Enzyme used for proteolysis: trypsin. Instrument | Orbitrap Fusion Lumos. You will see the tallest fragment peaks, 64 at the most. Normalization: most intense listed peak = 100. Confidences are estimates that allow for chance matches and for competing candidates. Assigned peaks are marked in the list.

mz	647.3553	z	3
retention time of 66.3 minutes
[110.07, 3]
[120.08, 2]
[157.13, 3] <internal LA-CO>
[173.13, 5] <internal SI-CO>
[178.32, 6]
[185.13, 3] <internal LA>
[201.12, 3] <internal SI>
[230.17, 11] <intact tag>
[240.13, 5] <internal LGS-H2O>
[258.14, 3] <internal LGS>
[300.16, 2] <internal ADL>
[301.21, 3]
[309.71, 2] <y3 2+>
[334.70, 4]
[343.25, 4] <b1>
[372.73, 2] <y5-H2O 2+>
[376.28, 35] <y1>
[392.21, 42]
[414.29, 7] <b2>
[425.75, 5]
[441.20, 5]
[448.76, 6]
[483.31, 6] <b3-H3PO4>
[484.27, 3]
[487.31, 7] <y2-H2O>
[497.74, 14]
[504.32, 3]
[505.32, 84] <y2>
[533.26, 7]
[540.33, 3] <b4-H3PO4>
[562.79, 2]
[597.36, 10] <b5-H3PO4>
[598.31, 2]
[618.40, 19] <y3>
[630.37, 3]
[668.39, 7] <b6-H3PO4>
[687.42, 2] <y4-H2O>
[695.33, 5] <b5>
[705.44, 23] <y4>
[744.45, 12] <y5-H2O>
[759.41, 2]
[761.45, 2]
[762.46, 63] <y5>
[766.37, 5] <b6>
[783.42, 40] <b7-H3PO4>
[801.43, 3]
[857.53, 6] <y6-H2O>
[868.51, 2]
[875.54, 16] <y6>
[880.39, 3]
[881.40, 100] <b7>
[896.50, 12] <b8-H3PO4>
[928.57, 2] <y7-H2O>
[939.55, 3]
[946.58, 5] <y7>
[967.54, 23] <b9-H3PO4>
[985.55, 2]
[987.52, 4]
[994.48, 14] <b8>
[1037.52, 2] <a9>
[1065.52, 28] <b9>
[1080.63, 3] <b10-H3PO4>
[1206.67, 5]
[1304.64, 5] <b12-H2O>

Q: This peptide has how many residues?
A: Peptide length = 15 residues.

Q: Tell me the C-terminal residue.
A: K = lysine.

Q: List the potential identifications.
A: [+229.1629]-LAS[+79.9663]GGADLALGSIEK[+229.1629]
Confidence: secure, 99%

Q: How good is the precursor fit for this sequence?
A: Since the calculated m/z is 647.3550, the error works out to +0.4 ppm.

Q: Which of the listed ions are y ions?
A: y1, y2, y3, y4, y5, y6 and y7.

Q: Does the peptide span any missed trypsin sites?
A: None were missed.

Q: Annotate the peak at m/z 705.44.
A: At m/z 705.44 the ion is y4, which denotes the last 4 residues (SIEK), charge 1+.